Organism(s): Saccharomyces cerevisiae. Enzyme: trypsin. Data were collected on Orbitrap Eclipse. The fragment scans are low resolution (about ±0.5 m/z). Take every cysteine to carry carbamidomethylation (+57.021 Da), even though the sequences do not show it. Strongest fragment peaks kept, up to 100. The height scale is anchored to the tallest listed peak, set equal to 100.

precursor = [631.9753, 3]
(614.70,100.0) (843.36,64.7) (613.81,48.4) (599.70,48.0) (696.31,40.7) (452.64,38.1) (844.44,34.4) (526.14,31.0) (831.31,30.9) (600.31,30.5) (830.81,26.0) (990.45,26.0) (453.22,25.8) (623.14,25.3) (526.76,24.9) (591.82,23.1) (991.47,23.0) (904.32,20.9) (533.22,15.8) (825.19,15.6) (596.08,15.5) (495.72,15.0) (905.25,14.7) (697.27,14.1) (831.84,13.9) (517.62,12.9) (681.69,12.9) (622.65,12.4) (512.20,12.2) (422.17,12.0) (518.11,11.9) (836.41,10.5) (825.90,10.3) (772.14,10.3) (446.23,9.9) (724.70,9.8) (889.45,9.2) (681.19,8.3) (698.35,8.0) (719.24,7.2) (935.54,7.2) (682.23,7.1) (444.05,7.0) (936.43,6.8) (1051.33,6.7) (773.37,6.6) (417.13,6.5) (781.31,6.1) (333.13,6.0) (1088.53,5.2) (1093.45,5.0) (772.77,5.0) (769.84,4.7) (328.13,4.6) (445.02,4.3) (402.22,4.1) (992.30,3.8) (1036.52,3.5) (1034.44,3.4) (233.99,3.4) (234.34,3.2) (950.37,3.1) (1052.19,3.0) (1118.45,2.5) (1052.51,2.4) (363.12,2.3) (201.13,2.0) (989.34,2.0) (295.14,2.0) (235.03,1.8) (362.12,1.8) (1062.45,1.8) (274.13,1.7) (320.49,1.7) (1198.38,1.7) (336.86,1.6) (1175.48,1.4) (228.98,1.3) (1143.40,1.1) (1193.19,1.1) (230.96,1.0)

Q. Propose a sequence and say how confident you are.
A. RNDEGFNAFFYSLVSK
Estimated confidence: 99%

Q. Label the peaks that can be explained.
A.
233.99  y2
333.13  y3
417.13  b7(2+)
422.17  y7(2+)
446.23  y4
452.64  b8(2+)
495.72  y8(2+)
517.62  b9-NH3(2+) or b9-H2O(2+)
526.14  b9(2+)
533.22  y5
599.70  b10(2+)
681.19  b11(2+)
696.31  y6
697.27  y6 13C
719.24  b6
724.70  b12(2+)
781.31  b13(2+)
831.31  b14(2+)
843.36  y7
844.44  y7 13C
904.32  b8
905.25  b8 13C
990.45  y8
1034.44  b9-NH3
1051.33  b9
1052.19  b9 13C
1175.48  y10
1198.38  b10

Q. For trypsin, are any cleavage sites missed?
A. 1 in total, after R1.

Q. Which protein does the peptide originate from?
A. General transcription and DNA repair factor IIH helicase/translocase subunit XPB/SSL2 (SSL2, Q00578), residues 696 to 711.